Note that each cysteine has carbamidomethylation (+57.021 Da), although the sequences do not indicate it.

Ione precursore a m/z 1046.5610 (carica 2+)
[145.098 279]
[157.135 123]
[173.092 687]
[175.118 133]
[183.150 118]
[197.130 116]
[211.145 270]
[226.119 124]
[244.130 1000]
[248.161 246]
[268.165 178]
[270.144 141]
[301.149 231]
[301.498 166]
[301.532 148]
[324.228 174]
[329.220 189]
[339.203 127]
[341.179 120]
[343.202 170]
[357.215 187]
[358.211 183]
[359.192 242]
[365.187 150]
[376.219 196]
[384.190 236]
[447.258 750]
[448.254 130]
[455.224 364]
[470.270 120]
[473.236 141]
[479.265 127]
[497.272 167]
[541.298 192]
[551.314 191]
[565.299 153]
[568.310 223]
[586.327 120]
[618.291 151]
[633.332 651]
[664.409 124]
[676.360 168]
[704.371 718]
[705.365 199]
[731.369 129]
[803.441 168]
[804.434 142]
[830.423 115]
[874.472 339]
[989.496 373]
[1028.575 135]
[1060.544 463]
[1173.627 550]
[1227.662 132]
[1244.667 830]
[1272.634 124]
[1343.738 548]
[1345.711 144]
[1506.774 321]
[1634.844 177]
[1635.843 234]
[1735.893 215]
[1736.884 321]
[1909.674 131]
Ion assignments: 248.161 y2, 376.219 y3, 447.258 y4, 633.332 y5, 704.371 y6, 803.441 y7, 874.472 y8, 989.496 y9, 1060.544 y10, 1173.627 y11, 1244.667 y12, 1343.738 y13, 1506.774 y14, 1634.844 y16, 1735.893 y17, 173.092 b2, 244.130 b3, 357.215 b4, 586.327 b7, 358.211 y3-H2O, 359.192 y3-NH3, 226.119 b3-H2O, 339.203 b4-H2O, 497.272 b6-H2O, 568.310 b7-H2O, 731.369 b8-H2O, 145.098 a2, 329.220 a4, 301.149 internal AQT, 1635.843 y16 M+1, 1736.884 y17 M+1
Best match: TAAITGAYVALADAVAWAQTK 99%
Mods: none
Share of listed intensity explained: 68%
Backbone bonds with an ion: 17 of 20
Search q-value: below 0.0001
From protein: Ribonuclease PH (rph, A0ABY6I996)
Residues: 128-148
Observed mass: 2091.107 Da
Residues whose order the peaks leave open: T1-A2, G6-A7, T20-K21

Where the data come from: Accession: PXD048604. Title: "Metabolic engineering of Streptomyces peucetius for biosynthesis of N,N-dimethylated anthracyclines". The sample under study is from Streptomyces peucetius subsp. caesius. Cleaved with trypsin. Mass spectrometer Q Exactive HF, fragmentation HCD.